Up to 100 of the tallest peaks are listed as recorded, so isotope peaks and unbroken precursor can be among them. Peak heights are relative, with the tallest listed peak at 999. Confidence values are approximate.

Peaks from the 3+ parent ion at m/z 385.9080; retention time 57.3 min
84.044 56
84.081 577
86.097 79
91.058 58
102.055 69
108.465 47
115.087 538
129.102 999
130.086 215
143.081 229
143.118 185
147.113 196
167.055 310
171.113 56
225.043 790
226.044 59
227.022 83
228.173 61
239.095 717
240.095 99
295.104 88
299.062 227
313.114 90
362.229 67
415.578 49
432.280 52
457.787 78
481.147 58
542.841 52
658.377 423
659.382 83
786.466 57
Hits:
1) AAVKKPEATLK | 99%
Modified residues: none | Formula: C52H94N14O15 | Mass error: -0.1 ppm | Protein: ATP synthase subunit epsilon, mitochondrial (hpo-18, O16298) | Protein positions: 33-43 | Organism: Caenorhabditis elegans | Observed mass: 1154.702 Da | Order not shown by the fragments: P6-E7, A8-L10
Identified fragments: 129.102 -> y1-H2O, 84.081 -> imm(K-NH3), 115.087 -> a2, 658.377 -> y6, 143.081 -> b2, 130.086 -> y1-NH3, 147.113 -> y1, 659.382 -> y6 M+1, 86.097 -> imm(L/I), 457.787 -> y8(2+), 102.055 -> imm(E), 362.229 -> y10(3+), 786.466 -> y7, 84.044 -> imm(E-H2O), 432.280 -> y4, 542.841 -> y10(2+)

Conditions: Sampled organism(s): Caenorhabditis elegans. Sample details: material: whole animals, neuronal proteins labelled by TurboID; genotype: pkc-1(nj3) loss of function; pan-neuronal TurboID; time: young adult; extract: streptavidin-enriched proteins, total peptides. The peptides result from digestion with trypsin. Data were collected with HCD fragmentation on Q Exactive HF.